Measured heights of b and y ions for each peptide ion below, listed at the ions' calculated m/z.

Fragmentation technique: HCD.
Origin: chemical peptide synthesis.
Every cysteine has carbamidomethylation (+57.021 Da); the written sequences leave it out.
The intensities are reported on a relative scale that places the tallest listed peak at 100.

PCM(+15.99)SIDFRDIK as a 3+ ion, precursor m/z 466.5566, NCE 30
147.113 56 y1
258.091 29 b2
260.197 100 y2
339.700 57 y5^2
375.224 2 y3
405.126 7 b3
492.158 7 b4
497.272 2 y8^2
512.223 1 b8^2
569.736 61 b9^2
650.805 17 y10^2
678.393 9 y5
720.269 16 b6
793.420 13 y6
906.504 2 y7
993.536 6 y8

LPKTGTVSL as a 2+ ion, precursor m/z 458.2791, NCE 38
132.102 85 y1
211.144 11 b2
219.134 100 y2
299.682 1 b6^2
318.202 2 y3
339.239 10 b3
392.732 2 b8^2
401.737 4 y8^2
419.250 1 y4
440.287 4 b4
476.271 1 y5
577.319 2 y6
598.356 15 b6
697.424 13 b7
705.414 9 y7
784.456 7 b8
802.467 12 y8

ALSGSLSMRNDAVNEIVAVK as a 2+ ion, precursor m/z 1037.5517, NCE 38
147.113 100 y1
185.128 38 b2
246.181 52 y2
272.160 10 b3
317.218 62 y3
416.214 11 b5
416.287 45 y4
602.293 13 b12^2
708.849 12 b14^2
773.370 88 b15^2
903.472 12 b9
1132.542 64 b11
1203.579 56 b12
1302.647 56 b13
1416.690 28 b14
1545.733 49 b15